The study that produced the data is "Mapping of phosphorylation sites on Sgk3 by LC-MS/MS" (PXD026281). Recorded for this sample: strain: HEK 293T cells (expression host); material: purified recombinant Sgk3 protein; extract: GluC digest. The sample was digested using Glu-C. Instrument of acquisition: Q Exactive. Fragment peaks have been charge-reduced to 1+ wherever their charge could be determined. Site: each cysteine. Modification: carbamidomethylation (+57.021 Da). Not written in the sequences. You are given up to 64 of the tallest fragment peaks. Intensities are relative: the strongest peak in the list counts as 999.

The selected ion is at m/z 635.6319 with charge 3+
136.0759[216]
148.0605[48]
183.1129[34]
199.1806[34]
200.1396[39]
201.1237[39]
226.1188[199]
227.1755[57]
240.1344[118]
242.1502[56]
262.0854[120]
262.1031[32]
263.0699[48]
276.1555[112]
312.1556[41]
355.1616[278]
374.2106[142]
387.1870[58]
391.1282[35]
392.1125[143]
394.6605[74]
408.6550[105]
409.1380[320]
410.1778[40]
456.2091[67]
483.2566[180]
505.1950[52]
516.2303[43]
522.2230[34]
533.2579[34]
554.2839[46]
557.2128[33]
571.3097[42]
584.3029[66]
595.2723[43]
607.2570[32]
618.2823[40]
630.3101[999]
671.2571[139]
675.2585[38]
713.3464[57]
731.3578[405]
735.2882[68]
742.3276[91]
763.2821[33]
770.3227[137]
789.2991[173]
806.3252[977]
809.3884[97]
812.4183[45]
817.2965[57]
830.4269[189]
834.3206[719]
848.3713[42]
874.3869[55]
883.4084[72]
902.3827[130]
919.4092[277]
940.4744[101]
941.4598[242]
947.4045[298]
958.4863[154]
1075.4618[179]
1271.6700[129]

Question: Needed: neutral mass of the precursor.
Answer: 1903.874 Da, found by subtracting 1.00728 from the m/z and multiplying the difference by 3.

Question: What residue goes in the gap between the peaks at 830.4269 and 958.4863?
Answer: The distance between the peaks is 128.0594, which fits the residue mass of glutamine (Q), 128.0586.

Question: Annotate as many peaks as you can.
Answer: 148.0605 y1 +E; 276.1555 y2 +K; 533.2579 y4 +QE; 630.3101 y5 +P; 731.3578 y6 +T; 830.4269 y7 +V; 958.4863 y8 +Q; 410.1778 b5; 557.2128 b6 +M[Oxidation]; 671.2571 b7 +N; 834.3206 b8 +Y; 947.4045 b9 +I; 1075.4618 b10 +Q; 387.1870 y3-H2O; 516.2303 y4-NH3; 713.3464 y6-H2O; 812.4183 y7-H2O; 940.4744 y8-H2O; 941.4598 y8-NH3; 607.2570 b7-CH4SO; 770.3227 b8-CH4SO; 817.2965 b8-NH3; 408.6550 b8-H2O 2+; 883.4084 b9-CH4SO; 806.3252 a8; 919.4092 a9; 183.1129 int(VT-H2O); 201.1237 int(VT); 226.1188 int(PQ); 242.1502 int(IQ); 262.0854 int(M[Oxidation]N); 355.1616 int(PQE); 456.2091 int(TPQE); 483.2566 int(PQEK); 136.0759 immonium Y

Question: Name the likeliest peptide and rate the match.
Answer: AGSGHM[Oxidation]NYIQVTPQEKE, very high, 99%

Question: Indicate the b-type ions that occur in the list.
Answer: b5, b6, b7, b8, b9 and b10.

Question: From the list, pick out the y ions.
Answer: y1, y2, y4, y5, y6, y7 and y8.

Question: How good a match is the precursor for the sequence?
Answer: Calculated m/z: 635.6318; error: +0.2 ppm.

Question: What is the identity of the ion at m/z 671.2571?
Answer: Ion b7 is the peak at m/z 671.2571: the first 7 residues (AGSGHMN), charge 1+.